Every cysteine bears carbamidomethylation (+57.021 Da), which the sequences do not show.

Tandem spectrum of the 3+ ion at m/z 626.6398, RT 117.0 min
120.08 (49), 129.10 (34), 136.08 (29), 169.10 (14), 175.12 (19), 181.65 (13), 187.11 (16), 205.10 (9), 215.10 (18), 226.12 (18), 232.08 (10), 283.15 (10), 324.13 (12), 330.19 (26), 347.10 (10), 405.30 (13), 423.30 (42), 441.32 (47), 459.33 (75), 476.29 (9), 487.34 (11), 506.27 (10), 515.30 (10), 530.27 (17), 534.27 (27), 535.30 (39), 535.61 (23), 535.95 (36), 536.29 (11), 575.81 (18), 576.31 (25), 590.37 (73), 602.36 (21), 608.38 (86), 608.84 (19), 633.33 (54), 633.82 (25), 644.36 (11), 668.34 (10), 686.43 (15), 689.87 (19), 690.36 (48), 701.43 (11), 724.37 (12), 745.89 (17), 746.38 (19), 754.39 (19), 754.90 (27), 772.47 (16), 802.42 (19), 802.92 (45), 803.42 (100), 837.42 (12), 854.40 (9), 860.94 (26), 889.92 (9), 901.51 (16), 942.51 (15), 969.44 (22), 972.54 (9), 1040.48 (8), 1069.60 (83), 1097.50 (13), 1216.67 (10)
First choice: VDTDCAFPAEAVDALRK (confidence 99%)
Mods: only the fixed ones
Calculated monoisotopic mass: 1876.8989 Da
Precursor mass error: -0.7 ppm
Matched intensity: 25%
Observed mass: 1876.898 Da
Order taken from the database: T3-D4, A14-K17
Fragment assignments: 487.34 = y4+, 602.36 = y5+, 701.43 = y6+, 772.47 = y7+, 901.51 = y8+, 972.54 = y9+, 1069.60 = y10+, 535.30 = y10++, 1216.67 = y11+, 608.84 = y11++, 644.36 = y12++, 724.37 = y13++, 889.92 = y16++, 215.10 = b2+, 129.10 = y1-H2O+, 187.11 = a2+, 347.10 = internal DCA, 120.08 = imm. F

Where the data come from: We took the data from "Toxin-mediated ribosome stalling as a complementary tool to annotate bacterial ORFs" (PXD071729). Sample from Mycobacterium tuberculosis H37Rv. Digestion was done with trypsin. MS/MS acquired on Orbitrap Eclipse.